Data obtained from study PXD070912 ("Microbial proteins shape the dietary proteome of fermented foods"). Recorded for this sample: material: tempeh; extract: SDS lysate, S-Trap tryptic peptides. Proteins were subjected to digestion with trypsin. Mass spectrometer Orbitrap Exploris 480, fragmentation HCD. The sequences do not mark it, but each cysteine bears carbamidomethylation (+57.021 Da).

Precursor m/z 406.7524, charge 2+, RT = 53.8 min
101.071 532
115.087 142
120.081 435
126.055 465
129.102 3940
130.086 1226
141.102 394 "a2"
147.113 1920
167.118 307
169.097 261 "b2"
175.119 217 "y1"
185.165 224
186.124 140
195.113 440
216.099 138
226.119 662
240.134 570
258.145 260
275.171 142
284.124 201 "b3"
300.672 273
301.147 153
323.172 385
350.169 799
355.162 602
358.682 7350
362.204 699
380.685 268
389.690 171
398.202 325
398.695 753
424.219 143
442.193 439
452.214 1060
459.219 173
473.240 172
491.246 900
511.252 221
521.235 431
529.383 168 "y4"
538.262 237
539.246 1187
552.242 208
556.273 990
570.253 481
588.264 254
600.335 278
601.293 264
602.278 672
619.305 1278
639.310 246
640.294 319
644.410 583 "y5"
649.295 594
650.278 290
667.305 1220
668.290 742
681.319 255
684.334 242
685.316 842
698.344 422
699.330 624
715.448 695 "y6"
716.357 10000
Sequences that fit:
#1 PADLIKR (0.45)
Precursor neutral mass: 811.490 Da